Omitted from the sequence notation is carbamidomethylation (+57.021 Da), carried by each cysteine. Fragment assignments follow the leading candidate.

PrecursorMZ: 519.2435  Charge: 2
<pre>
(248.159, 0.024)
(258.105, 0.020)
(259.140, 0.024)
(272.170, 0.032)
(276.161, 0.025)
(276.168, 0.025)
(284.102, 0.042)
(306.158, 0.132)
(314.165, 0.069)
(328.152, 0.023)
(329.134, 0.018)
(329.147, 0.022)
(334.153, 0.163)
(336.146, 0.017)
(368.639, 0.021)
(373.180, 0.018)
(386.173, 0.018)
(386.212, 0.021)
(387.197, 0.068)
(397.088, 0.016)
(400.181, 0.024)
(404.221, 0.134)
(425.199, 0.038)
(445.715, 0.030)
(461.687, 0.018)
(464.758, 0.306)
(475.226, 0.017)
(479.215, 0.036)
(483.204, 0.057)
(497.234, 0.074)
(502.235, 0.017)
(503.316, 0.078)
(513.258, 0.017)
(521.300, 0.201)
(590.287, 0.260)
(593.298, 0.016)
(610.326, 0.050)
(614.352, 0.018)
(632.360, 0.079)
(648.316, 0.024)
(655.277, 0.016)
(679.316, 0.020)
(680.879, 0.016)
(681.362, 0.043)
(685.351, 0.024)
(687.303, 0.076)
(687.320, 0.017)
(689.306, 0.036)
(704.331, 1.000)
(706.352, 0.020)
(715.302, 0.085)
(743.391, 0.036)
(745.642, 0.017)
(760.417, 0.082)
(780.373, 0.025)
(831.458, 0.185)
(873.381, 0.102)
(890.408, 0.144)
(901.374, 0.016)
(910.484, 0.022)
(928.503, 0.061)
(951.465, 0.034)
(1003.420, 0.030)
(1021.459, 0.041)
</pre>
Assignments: 259.140 (y2-NH3) | 276.168 (y2) | 306.158 (a2) | 334.153 (b2) | 386.212 (y3-H2O) | 387.197 (y3-NH3) | 404.221 (y3) | 445.715 (y7(2+)) | 590.287 (y5) | 687.303 (y6-NH3) | 704.331 (y6) | 873.381 (y7-NH3) | 890.408 (y7)
Candidates, best first:
- FWNADQTR | confident, 99%
Elemental formula: C46H64N14O14 | Precursor mass error: -0.2 ppm | Backbone bonds with an ion: 5 of 7 | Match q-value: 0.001 | From protein: Poly(3-hydroxyalkanoate) polymerase (CCNA_01444, A0A0H3C9D4) | Protein positions: 507-514 | Taxon: Caulobacter vibrioides | Observed mass: 1036.472 Da | Specificity: one end was not made by the enzyme | Residues the ladder does not order: A4-D5, T7-R8

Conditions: Organism: Caulobacter vibrioides NA1000. Experimental condition: strain: NA1000; material: whole cells. Protease for the digest: trypsin. Which instrument? timsTOF Pro.